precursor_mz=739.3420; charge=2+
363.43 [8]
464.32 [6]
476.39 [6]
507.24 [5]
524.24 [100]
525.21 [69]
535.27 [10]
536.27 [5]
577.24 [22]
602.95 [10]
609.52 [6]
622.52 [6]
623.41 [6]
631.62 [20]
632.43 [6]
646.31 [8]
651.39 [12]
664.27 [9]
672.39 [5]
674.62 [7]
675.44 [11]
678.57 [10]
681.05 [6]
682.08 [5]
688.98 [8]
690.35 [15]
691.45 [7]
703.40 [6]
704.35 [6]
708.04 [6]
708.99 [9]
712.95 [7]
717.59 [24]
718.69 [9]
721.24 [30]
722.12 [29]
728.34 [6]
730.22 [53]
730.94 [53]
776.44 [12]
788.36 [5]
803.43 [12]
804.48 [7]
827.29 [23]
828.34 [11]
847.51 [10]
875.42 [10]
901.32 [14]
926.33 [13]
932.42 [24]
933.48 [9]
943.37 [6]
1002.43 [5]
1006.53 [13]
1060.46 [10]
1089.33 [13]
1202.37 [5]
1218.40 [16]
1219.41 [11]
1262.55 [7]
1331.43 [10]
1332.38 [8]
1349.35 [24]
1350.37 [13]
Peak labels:
664.27 → y6
827.29 → y7
926.33 → y8
1089.33 → y9
1218.40 → y10
1349.35 → y11
675.44 → y11(2+)
943.37 → b7
1202.37 → b10
1331.43 → b11
646.31 → y6-H2O
524.24 → a4
535.27 → y5 or b4-NH3
730.22 → parent-H2O(2+)
828.34 → y7 13C
1219.41 → y10 13C
1350.37 → y11 13C
What it could be:
1. KMEYVYEAGMEK [99%]
Modified residues: none
Elemental formula: C65H100N14O21S2
Monoisotopic mass: 1476.6629 Da
Precursor mass error: +4.4 ppm
Share of listed intensity explained: 37%
Bond coverage: 9 of 11
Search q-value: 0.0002
Protein match: YLP motif-containing protein 1 (BEMITA_LOCUS11319, A0A9P0AHA0)
Position in protein: 1128-1139
Taxon: Bemisia tabaci
Order not shown by the fragments: A8-M10

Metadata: Sample species: Bemisia tabaci. For digestion, trypsin was used. The instrument was LTQ Orbitrap Velos. Low-resolution MS/MS; allow 0.5 m/z on fragment masses.